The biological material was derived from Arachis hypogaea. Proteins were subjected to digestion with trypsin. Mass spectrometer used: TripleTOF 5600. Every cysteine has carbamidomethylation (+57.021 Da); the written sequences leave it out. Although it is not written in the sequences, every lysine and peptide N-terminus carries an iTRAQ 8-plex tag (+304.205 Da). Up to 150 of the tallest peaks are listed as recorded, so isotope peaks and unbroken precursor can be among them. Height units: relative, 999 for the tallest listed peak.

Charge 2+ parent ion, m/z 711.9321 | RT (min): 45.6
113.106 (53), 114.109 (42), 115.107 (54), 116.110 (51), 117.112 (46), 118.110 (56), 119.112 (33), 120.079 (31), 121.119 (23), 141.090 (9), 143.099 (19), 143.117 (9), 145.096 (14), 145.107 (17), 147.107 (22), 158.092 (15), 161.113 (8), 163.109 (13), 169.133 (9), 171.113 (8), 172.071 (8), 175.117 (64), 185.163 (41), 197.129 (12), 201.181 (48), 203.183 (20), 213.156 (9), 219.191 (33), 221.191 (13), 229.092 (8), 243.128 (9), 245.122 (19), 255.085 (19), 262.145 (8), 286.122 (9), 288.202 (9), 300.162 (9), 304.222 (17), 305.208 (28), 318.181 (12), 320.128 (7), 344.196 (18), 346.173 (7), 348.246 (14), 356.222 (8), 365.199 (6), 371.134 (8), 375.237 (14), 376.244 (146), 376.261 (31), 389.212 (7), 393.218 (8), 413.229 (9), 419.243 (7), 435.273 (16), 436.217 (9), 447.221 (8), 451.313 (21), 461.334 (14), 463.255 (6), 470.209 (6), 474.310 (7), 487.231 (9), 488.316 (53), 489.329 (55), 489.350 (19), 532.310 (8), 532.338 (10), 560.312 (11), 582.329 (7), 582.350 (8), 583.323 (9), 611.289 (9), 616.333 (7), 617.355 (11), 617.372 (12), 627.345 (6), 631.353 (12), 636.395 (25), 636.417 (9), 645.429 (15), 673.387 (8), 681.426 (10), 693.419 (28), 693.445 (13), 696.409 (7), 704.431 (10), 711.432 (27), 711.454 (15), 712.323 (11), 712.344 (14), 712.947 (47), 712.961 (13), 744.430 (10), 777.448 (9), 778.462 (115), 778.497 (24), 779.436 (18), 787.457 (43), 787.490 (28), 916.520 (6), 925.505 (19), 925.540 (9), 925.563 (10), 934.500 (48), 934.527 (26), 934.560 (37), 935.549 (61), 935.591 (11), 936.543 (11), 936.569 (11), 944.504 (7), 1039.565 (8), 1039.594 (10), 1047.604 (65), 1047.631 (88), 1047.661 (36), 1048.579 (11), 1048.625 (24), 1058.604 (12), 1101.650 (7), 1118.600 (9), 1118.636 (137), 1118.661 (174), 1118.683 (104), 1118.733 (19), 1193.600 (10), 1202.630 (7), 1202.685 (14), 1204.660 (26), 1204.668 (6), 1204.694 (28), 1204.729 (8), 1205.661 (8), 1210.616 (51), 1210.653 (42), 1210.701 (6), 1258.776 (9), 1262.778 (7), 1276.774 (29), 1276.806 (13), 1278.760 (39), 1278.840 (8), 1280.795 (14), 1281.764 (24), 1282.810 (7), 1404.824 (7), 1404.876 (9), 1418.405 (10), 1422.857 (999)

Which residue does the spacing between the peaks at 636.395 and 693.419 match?
The observed gap, 57.024, agrees with the residue mass of glycine (G), 57.021.

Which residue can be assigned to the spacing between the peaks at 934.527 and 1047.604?
A difference of 113.077 is observed; it matches leucine or isoleucine (L/I), residue mass 113.084.

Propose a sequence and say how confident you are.
ALFGIELISR
Chance of being right: 99%
Next best: none

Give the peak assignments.
113.106 [reporter ion]; 114.109 [reporter ion]; 115.107 [reporter ion]; 116.110 [reporter ion]; 117.112 [reporter ion]; 118.110 [reporter ion]; 119.112 [reporter ion]; 121.119 [reporter ion]; 158.092 [y1-17]; 175.117 [y1]; 245.122 [y2-17]; 262.145 [y2]; 305.208 [intact tag]; 348.246 [a1]; 375.237 [y3]; 376.244 [b1]; 461.334 [a2]; 488.316 [y4]; 489.329 [b2]; 617.355 [y5]; 636.395 [b3]; 693.419 [b4]; 787.457 [y7]; 916.520 [y8-18]; 934.527 [y8]; 935.549 [b6]; 1047.604 [y9]; 1422.857 [p]